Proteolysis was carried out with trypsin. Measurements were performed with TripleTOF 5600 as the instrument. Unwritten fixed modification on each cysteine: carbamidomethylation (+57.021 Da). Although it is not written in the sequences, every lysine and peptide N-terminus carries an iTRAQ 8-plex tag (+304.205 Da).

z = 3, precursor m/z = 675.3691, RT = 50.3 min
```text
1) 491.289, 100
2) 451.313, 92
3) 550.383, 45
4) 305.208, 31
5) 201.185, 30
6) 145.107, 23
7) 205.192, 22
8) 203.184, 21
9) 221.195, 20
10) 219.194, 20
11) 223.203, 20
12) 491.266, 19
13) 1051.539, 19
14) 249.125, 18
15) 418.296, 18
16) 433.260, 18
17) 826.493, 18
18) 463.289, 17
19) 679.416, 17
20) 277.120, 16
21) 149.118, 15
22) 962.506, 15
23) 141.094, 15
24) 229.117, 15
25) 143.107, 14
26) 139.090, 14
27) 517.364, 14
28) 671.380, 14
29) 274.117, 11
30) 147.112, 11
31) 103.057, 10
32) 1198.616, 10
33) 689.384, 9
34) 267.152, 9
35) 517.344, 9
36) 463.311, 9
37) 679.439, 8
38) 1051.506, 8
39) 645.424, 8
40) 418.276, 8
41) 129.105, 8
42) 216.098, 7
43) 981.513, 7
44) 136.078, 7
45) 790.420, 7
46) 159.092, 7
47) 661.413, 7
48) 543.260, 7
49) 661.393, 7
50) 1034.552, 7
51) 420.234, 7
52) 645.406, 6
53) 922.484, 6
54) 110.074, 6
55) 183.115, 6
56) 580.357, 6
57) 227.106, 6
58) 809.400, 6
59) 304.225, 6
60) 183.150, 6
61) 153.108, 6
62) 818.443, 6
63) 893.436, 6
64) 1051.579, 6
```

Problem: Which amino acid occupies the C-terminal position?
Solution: K, lysine.

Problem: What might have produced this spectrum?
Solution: WPTFGSAFFEVK (near certain, 99%)

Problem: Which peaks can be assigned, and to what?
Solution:
| m/z | ion |
|---|---|
| 451.313 | y1+ |
| 550.383 | y2+ |
| 679.439 | y3+ |
| 826.493 | y4+ |
| 491.289 | b1+ |
| 689.384 | b3+ |
| 1051.539 | b7+ |
| 1198.616 | b8+ |
| 661.413 | y3-H2O+ |
| 671.380 | b3-H2O+ |
| 818.443 | b4-H2O+ |
| 962.506 | b6-H2O+ |
| 463.289 | a1+ |
| 661.393 | a3+ |
| 216.098 | GSA internal |
| 159.092 | imm. W |
| 305.208 | whole tag |

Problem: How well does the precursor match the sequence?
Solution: The calculated m/z comes out at 675.3749, for an error of -8.6 ppm.

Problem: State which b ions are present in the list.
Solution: b1, b3, b7 and b8.

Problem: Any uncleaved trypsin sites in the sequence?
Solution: No.